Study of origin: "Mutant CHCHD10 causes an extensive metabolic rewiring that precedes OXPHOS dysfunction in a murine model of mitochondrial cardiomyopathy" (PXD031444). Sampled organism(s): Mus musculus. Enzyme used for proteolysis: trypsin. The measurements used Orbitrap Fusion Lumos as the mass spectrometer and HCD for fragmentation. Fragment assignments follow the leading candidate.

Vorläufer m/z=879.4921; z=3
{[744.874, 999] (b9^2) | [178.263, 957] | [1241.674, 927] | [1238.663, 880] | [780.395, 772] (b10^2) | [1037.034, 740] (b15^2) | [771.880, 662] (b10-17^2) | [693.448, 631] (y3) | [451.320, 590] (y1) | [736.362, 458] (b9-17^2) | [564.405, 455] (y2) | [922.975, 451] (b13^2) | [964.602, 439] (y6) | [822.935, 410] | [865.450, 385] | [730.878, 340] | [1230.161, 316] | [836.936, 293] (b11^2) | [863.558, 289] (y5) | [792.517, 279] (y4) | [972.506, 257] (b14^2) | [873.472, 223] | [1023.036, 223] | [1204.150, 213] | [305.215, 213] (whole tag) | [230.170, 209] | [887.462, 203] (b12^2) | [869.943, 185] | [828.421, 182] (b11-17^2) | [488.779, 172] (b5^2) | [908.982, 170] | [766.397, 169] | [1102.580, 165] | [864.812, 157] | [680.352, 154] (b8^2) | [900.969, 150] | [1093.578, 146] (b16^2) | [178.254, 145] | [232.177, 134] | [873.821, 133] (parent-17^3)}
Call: [+304.2071]-RRTEEGYYEAITAVELK[+304.2071] (confident, 99%)
Molecular formula: C105[13C]14H192N26[15N]4O36
Theoretical neutral mass: 2635.4467 Da
Precursor mass error: +3.0 ppm
Backbone bonds with an ion: 10 of 16
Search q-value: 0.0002
Protein match: Titin (Ttn, A2ASS6)
Protein's organism: Mus musculus
Measured neutral mass: 2635.454 Da
Stretches of unproven order: R1-E5, G6-Y8